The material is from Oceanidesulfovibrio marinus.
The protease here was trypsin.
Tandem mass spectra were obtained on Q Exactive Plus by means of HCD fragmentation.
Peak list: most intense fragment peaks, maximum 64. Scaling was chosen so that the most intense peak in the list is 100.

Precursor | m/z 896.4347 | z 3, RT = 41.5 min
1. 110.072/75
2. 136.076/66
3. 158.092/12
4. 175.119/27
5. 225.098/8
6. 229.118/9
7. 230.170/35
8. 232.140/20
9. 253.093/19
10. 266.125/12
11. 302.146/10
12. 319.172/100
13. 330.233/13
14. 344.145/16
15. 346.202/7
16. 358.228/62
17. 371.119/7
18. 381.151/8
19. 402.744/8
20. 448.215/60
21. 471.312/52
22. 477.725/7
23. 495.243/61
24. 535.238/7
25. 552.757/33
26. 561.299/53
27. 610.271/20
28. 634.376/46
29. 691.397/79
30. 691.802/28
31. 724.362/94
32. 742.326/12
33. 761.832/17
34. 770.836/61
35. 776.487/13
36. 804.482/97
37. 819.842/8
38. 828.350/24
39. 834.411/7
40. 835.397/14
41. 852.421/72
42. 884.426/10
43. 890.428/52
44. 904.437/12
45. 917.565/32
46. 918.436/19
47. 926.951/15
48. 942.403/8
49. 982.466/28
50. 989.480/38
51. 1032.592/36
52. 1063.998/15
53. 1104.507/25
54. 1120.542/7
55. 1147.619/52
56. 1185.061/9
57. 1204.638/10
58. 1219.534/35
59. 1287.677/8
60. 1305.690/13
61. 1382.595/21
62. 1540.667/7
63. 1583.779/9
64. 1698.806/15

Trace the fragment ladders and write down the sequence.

The precursor ion (m/z 896.4347, charge 3+) has a neutral mass of 2686.282 Da.

The y-ion series, read from the C-terminus, with a start of 19.018 (water plus a proton):
y1 175.119: +156.101 = R
y2 232.140: +57.021 = G
y3 319.172: +87.032 = S
y4 448.215: +129.043 = E
y5 561.299: +113.084 = L/I
y6 724.362: +163.063 = Y
y7 852.421: +128.059 = Q
y8 989.480: +137.059 = H
y9 1104.507: +115.027 = D
y10 1219.534: +115.027 = D
y11 1382.595: +163.061 = Y
y13 1540.667: +158.072 = perhaps A + S, or G + T (order unknown)
Subtracting the last y ion from MH+: 1146.62 = residues left unassigned

b series from the N-terminal end, starting value H+ (1.007):
b1 358.228: +357.221 = Q with the terminal +229.16
b2 471.312: +113.084 = L/I
b3 634.376: +163.064 = Y
b4 691.397: +57.021 = G
b5 804.482: +113.085 = L/I
b6 917.565: +113.083 = L/I
b7 1032.592: +115.027 = D
b8 1147.619: +115.027 = D
b9 1204.638: +57.019 = G
b10 1305.690: +101.052 = T
b12 1583.779: +278.089 = perhaps D + Y, or F + M, or M + M(+15.99) (order unknown)
b13 1698.806: +115.027 = D

With a calculated mass of 2686.271 Da, (+229.16)-QLYGILDDGTYDDHQYLESGR is the matched peptide. Telling L from I takes more than these masses.

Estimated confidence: high
Explained peaks: 110.07 is immonium H, 136.08 is immonium Y, 158.09 is y1-NH3, 175.12 is y1, 225.10 is internal-DH-CO, 229.12 is internal-LD, 230.17 is tag ion, 232.14 is y2, 253.09 is internal-DH, 266.13 is internal-HQ, 302.15 is y3-NH3, 319.17 is y3, 330.23 is a1, 344.15 is internal-LDD, 358.23 is b1, 381.15 is internal-DHQ, 448.22 is y4, 471.31 is b2, 495.24 is y8^2+, 552.76 is y9^2+, 561.30 is y5, 610.27 is y10^2+, 634.38 is b3, 691.40 is b4, 691.80 is y11^2+, 724.36 is y6, 742.33 is y12^2+, 761.83 is y13-H2O^2+, 770.84 is y13^2+, 776.49 is a5, 804.48 is b5, 819.84 is y14-NH3^2+, 828.35 is y14^2+, 834.41 is y7-H2O, 835.40 is y7-NH3, 852.42 is y7, 890.43 is parent-H2O^3+, 917.57 is b6, 918.44 is b14^2+, 942.40 is y16^2+, 982.47 is b15^2+, 989.48 is y8, 1032.59 is b7, 1064.00 is b16^2+, 1104.51 is y9, 1120.54 is b17^2+, 1147.62 is b8, 1185.06 is b18^2+, 1204.64 is b9, 1219.53 is y10, 1287.68 is b10-H2O, 1305.69 is b10, 1382.60 is y11, 1540.67 is y13, 1583.78 is b12, 1698.81 is b13